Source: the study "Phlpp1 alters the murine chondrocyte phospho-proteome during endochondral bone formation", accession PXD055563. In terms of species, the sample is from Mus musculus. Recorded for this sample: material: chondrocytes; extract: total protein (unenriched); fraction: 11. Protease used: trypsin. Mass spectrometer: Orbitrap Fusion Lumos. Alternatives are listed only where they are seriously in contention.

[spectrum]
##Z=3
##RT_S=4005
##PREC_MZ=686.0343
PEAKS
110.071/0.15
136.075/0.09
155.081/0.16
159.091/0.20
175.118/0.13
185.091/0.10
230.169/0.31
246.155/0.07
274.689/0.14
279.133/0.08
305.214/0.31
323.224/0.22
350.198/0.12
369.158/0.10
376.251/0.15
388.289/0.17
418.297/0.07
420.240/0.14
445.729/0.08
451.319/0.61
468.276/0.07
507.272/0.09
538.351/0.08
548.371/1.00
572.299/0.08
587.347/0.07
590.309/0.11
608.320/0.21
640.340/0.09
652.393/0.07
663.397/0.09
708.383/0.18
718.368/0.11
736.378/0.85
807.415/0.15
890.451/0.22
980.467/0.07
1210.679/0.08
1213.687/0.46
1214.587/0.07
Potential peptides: {"[+304.2071]-DSTQPGMTTGLDPK[+304.2071]": "firm"}
Mods: a TMTpro tag on the N-terminus and a TMTpro tag on K14
Calculated monoisotopic mass: 2055.0804 Da
Mass error: +0.3 ppm
Explained intensity: 56%
Source protein: LIM domain-containing protein 1 (Limd1, Q9QXD8)
Residues: 350-363
Measured neutral mass: 2055.081 Da
Order not fixed by the main ion series: P5-G6, M7-L11
Interpreted peaks:
mz,ion
155.081,internal PG
274.689,y2(2+)
305.214,intact tag
420.240,b1
451.319,y1
507.272,b2
548.371,y2
590.309,b3-H2O
608.320,b3
663.397,y3
708.383,a4
718.368,b4-H2O
736.378,b4
890.451,b6